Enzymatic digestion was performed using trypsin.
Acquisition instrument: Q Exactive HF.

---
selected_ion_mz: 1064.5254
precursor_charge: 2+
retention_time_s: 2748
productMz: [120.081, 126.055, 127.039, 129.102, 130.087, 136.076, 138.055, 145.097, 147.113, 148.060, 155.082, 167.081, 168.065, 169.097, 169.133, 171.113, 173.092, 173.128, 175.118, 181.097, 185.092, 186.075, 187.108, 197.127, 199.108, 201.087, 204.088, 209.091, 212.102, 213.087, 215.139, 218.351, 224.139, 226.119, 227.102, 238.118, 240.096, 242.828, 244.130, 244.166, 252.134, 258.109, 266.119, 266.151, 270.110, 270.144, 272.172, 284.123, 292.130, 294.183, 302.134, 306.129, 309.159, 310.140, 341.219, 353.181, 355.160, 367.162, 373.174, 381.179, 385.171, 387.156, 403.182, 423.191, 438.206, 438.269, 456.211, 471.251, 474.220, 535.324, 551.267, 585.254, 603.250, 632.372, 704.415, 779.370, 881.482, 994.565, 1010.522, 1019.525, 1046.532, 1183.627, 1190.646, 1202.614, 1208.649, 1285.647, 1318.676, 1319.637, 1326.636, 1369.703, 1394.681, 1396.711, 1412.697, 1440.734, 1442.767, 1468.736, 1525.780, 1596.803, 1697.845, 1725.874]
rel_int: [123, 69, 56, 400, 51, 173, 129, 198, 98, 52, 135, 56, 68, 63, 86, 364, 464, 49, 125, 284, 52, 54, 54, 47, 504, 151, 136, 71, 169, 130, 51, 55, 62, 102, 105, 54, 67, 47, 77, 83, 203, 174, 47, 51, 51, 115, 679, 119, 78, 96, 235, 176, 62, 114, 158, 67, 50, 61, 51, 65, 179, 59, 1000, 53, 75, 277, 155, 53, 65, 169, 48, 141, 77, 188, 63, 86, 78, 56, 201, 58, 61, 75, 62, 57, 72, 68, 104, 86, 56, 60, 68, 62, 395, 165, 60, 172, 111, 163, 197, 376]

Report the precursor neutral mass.
It is 2127.036 Da, since (m/z − 1.00728) × 2 gives that value.

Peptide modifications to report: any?
No modification to report.

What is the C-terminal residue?
Aspartate, written D.

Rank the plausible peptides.
TAETAELPLRETGVQEPTAD [high]

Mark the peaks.
403.182 is b4, 173.092 is b2, 1412.697 is y13, 1725.874 is b16, 302.134 is b3, 252.134 is int. PTA-18, 145.097 is a2, 385.171 is b4-18, 306.129 is y3, 1596.803 is b15, 456.211 is b5-18, 585.254 is b6-18, 155.082 is b2-18, 284.123 is b3-18, 270.144 is int. PTA, 1525.780 is y14, 1394.681 is y13-18, 474.220 is b5, 1369.703 is b13, 373.174 is int. AETA, 355.160 is int. QEP

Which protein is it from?
Tyrosine--tRNA ligase (NFIA_076570, A1DEC0, Neosartorya fischeri), residues 372 to 391.

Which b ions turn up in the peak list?
b2, b3, b4, b5, b13, b15 and b16.

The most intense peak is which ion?
Assignment for m/z 403.182: b4, i.e. the first 4 residues (TAET), charge 1+.